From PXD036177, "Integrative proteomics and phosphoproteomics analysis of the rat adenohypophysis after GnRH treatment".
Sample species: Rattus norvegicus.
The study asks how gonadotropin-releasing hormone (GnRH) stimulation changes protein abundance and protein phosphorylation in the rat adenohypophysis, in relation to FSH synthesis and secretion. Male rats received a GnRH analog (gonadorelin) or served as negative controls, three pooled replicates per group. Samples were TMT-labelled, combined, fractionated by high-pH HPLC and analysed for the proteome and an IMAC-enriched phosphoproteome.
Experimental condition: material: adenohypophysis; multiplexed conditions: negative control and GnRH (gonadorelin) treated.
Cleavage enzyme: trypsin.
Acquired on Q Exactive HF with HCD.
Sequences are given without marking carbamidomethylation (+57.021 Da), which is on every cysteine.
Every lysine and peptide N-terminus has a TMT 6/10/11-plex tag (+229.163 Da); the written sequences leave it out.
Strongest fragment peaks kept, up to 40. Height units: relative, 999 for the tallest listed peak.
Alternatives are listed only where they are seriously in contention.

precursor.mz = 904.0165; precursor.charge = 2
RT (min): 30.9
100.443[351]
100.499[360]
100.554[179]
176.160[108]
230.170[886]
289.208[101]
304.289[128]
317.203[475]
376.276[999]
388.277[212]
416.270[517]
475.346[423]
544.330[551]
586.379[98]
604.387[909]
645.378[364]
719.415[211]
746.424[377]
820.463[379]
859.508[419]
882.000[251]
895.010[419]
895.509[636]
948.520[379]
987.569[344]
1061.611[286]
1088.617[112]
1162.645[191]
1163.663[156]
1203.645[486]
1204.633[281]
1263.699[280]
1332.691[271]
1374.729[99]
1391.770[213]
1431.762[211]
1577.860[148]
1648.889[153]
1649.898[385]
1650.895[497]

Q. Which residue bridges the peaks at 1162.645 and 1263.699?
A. Taking the difference yields 101.054, in agreement with threonine (T), residue mass 101.048.

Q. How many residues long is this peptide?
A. It has 12 residues.

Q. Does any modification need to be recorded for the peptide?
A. No modification to report.

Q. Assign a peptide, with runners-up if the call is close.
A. SVQTTLQTDEVK
Posterior probability: 99%

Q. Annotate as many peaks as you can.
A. whole tag at 230.17; a_1 at 289.21; b_1 at 317.20; y_1 at 376.28; a_2 at 388.28; b_2 at 416.27; y_2 at 475.35; b_3 at 544.33; y_3-H2O at 586.38; y_3 at 604.39; b_4 at 645.38; y_4 at 719.42; b_5 at 746.42; y_5 at 820.46; b_6 at 859.51; precursor-H2O++ at 895.01; precursor-NH3++ at 895.51; y_6 at 948.52; b_7 at 987.57; y_7 at 1061.61; b_8 at 1088.62; y_8 at 1162.65; b_9 at 1203.65; y_9 at 1263.70; b_10 at 1332.69; y_10-NH3 at 1374.73; y_10 at 1391.77; b_11 at 1431.76